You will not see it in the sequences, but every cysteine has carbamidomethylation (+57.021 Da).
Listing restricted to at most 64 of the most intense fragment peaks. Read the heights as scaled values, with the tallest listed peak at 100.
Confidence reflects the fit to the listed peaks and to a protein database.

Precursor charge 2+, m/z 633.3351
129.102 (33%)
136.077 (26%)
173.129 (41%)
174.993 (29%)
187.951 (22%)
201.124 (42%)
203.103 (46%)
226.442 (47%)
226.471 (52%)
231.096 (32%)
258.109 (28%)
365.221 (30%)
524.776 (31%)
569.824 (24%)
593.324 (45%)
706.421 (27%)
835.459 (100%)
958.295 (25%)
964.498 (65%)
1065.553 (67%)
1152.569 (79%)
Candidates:
1) LSTEELLDAFK (0.99)
Mods: none | Theoretical neutral mass: 1264.6551 Da | Precursor mass error: +0.4 ppm | Intensity explained: 68% | Bonds covered: 7 of 10 | Residues the ladder does not order: L7-D8, A9-K11
Fragment ions:
- 835.459: y7
- 1152.569: y10
- 1065.553: y9
- 964.498: y8
- 203.103: int(TE-28)
- 593.324: y5
- 201.124: b2
- 173.129: a2
- 129.102: y1-18
- 231.096: int(TE)
- 365.221: y3
- 706.421: y6

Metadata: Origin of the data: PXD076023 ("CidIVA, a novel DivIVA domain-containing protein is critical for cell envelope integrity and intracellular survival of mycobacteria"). The sample: organism: Mycobacterium smegmatis; material: cell lysate immunoprecipitate; treatment: anti-FLAG pull-down; time: 12 h growth. Digest: trypsin. For these measurements the instrument was orbitrap and fragmentation was done by HCD.